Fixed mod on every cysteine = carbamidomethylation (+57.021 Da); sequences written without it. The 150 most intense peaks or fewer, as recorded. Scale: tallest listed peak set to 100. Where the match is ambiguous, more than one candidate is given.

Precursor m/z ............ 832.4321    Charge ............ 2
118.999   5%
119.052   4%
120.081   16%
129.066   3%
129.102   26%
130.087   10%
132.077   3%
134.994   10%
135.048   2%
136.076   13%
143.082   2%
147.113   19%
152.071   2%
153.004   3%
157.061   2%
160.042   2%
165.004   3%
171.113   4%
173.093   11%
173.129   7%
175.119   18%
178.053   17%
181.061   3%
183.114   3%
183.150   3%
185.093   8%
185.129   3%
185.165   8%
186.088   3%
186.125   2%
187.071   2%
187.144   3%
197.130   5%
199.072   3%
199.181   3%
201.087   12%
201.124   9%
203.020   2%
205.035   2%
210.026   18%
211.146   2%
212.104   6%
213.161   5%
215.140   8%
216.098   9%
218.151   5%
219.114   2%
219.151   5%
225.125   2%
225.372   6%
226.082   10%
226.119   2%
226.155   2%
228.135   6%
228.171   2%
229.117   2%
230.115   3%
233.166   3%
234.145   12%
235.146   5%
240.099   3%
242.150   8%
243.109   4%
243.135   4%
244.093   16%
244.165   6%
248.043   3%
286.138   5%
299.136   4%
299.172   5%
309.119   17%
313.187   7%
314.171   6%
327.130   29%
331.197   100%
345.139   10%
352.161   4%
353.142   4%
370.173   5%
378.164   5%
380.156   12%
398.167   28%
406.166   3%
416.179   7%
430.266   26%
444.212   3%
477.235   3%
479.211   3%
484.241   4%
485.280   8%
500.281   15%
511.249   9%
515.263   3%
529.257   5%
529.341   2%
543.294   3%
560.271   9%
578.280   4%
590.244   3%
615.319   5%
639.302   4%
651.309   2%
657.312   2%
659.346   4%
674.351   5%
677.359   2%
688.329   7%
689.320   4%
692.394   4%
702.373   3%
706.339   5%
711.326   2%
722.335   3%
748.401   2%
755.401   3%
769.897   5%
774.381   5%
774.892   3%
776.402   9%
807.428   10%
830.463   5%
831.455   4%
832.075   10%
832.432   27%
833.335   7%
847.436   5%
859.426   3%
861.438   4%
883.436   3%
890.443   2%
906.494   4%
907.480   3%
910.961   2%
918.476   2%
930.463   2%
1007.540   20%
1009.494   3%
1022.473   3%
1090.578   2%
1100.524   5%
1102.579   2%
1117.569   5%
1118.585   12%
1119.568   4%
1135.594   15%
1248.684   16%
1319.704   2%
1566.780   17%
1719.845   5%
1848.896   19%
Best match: ENTALQTVDYVVPSK, 0.99
Mods: none; Formula: C73H118N18O26; Precursor error: +1.9 ppm; Explained intensity: 48%; From protein: tRNA-dihydrouridine(20) synthase [NAD(P)+] (SMM1, P53720); Position in protein: 50-64; Order not fixed by the main ion series: E1-N2, Y10-V11
Fragment matches: 129.102 = y1-H2O; 130.087 = y1-NH3; 136.076 = immonium Y; 147.113 = y1; 173.093 = TA internal; 173.129 = TV-CO internal; 183.114 = TV-H2O internal; 185.093 = PS internal; 185.129 = AL internal; 197.130 = VP internal; 201.124 = TV internal; 212.104 = QT-H2O internal; 216.098 = a2; 226.082 = b2-H2O; 230.115 = QT internal; 234.145 = y2; 242.150 = LQ internal; 244.093 = b2; 313.187 = y3-H2O; 314.171 = y3-NH3; 327.130 = b3-H2O; 331.197 = y3; 345.139 = b3; 378.164 = VDY internal; 398.167 = b4-H2O; 416.179 = b4; 430.266 = y4; 444.212 = QTVD internal; 477.235 = VDYV internal; 479.211 = TVDY internal; 511.249 = b5-H2O; 529.257 = b5; 692.394 = y6; 702.373 = y13-NH3²⁺; 807.428 = y7; 832.432 = p²⁺; 906.494 = y8; 1007.540 = y9; 1135.594 = y10; 1248.684 = y11

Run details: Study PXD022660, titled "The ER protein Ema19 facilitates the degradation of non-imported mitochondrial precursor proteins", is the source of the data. The study's record names Chlamydomonas reinhardtii and Saccharomyces cerevisiae. The study asks how the ER membrane protein Ema19 affects the fate of mitochondrial precursor proteins that fail to be imported in yeast. The sample: material: cell lysate; medium: full medium with 2% glucose; extract: GFP-Trap co-immunoprecipitation, on-bead tryptic digest. The enzyme used for digestion was trypsin. Measurements were performed with Q Exactive HF as the instrument. These are deconvoluted peaks, so an ion of higher charge, the precursor included, can appear at its 1+ m/z.